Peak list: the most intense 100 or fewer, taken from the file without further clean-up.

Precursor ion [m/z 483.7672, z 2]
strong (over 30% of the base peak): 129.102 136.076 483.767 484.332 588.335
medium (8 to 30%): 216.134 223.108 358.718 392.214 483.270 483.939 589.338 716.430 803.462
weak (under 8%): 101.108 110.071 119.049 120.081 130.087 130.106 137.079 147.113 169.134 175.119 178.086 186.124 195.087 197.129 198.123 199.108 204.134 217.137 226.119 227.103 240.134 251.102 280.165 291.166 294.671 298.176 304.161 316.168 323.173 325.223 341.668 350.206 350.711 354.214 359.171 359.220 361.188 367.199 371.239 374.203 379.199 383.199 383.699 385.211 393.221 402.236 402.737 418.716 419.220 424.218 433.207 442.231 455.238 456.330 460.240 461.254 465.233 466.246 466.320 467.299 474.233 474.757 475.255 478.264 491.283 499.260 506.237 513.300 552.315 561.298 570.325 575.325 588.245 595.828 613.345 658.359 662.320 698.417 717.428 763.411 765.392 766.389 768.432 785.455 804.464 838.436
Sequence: KYSQAELK - 0.40 / KSYQAELK - 0.25 / other - 0.35
Observed mass: 965.520 Da
Fragment ions for the first candidate:
101.108	a1
129.102	y1-H2O
130.087	y1-NH3
130.106	y1-H2O iso1
136.076	Imm-Y
137.079	Imm-Y iso1
147.113	y1
294.671	y5^2+
361.188	b3-H2O
379.199	b3
442.231	internal QAEL
474.757	prec-H2O^2+
475.255	prec-H2O^2+ iso1
483.767	prec^2+
570.325	y5-H2O
588.335	y5
589.338	y5 iso1
838.436	y7

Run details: Species: Akkermansia muciniphila ATCC BAA-835. Experimental condition: strain: MucT (ATCC BAA-835); material: cells; medium: basal medium; treatment: vehicle control; time: 21 h. Protein digestion was performed with trypsin. The instrument in this experiment was Orbitrap Exploris 480; ions were fragmented by HCD.